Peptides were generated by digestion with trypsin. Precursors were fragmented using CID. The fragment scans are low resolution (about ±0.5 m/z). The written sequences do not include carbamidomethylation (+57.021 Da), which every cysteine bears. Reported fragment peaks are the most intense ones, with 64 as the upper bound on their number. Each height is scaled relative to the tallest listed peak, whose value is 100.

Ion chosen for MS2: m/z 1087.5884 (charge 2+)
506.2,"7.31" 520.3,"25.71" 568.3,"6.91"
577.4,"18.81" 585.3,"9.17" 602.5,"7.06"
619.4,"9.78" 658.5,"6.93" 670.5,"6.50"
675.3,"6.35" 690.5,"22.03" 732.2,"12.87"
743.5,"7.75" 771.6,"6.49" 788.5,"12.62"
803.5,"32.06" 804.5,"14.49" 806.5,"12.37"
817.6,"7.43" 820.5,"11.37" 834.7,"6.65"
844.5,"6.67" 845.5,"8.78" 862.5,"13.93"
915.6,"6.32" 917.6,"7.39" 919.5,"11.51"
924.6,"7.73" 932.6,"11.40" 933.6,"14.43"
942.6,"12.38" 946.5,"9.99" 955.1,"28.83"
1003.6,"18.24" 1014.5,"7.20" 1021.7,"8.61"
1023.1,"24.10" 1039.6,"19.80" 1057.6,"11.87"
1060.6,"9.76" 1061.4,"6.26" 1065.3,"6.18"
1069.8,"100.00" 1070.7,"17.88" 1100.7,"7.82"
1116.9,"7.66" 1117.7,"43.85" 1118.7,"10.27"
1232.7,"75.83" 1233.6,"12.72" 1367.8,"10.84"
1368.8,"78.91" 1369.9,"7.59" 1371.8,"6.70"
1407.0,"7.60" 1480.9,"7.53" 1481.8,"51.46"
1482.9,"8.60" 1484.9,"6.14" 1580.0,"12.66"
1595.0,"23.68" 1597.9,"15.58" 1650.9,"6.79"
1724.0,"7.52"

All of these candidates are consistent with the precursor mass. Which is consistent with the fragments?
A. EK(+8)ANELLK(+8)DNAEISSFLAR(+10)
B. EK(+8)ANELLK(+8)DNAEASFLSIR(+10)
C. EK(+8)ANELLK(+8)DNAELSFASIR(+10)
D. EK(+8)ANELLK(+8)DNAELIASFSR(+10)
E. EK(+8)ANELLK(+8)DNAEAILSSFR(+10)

Pick D, EK(+8)ANELLK(+8)DNAELIASFSR(+10).

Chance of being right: 0.99
Ion assignments:
ion	m/z
y4	506.2
y5 +A	577.4
y6 +I	690.5
y7 +L	803.5
y8 +E	932.6
y9 +A	1003.6
y10 +N	1117.7
y11 +D	1232.7
y12 +K(+8)	1368.8
y13 +L	1481.8
y14 +L	1595.0
y15 +E	1724.0
y15++	862.5
y16++ +N	919.5
y17++ +A	955.1
y18++ +K(+8)	1023.1
b7	806.5
b8 +K(+8)	942.6
b9 +D	1057.6
b12 +NAE	1371.8
b13 +L	1484.9
b14 +I	1597.9
y8-NH3	915.6
y10-NH3	1100.7
b6-H2O	675.3
b7-H2O	788.5
b8-H2O	924.6
b9-H2O	1039.6
b14-H2O	1580.0
b15-H2O	1650.9
y7 isotope	804.5
y10 isotope	1118.7
y11 isotope	1233.6
y12 isotope	1369.9
y13 isotope	1482.9